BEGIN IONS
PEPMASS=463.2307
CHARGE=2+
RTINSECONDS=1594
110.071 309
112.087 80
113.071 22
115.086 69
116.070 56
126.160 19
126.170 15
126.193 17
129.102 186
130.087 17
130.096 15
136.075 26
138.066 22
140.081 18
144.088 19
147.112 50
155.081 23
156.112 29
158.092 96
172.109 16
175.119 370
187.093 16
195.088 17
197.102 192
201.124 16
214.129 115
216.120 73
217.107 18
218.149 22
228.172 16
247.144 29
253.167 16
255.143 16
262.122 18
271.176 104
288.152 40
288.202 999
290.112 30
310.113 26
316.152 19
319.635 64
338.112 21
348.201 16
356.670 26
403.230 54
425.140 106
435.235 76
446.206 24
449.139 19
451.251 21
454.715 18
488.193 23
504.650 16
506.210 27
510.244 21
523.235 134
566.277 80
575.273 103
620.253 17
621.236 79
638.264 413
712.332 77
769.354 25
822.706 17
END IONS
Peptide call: GRHGDDLR
Estimated confidence: probable
Competing matches: none close
Modifications: none
Intensity explained: 73%
Cleavages seen: 5 of 7
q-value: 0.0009
Measured neutral mass: 924.447 Da
Order not fixed by the main ion series: G1-R2, G4-D5
Fragment matches:
* 110.071 = imm H
* 112.087 = imm R-17
* 158.092 = y1-17
* 175.119 = y1
* 195.088 = internal HG
* 197.102 = b2-17
* 214.129 = b2
* 262.122 = b5^2
* 271.176 = y2-17
* 288.202 = y2
* 310.113 = internal HGD
* 319.635 = b6^2
* 356.670 = y6^2
* 403.230 = y3
* 425.140 = internal HGDD
* 454.715 = p-17^2
* 506.210 = b5-17
* 523.235 = b5
* 575.273 = y5
* 620.253 = b6-18
* 621.236 = b6-17
* 638.264 = b6
* 712.332 = y6

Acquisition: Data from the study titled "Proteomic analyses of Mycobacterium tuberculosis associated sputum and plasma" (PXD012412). Species in the dataset: Mycobacterium tuberculosis and Homo sapiens. Proteomic survey of sputum and blood plasma from people with active tuberculosis, latent tuberculosis and healthy individuals, aiming to find biomarkers that distinguish infection outcomes. Experimental condition: extract: FASP tryptic digest. Enzyme: trypsin. Precursors were fragmented using HCD; instrument: Q Exactive.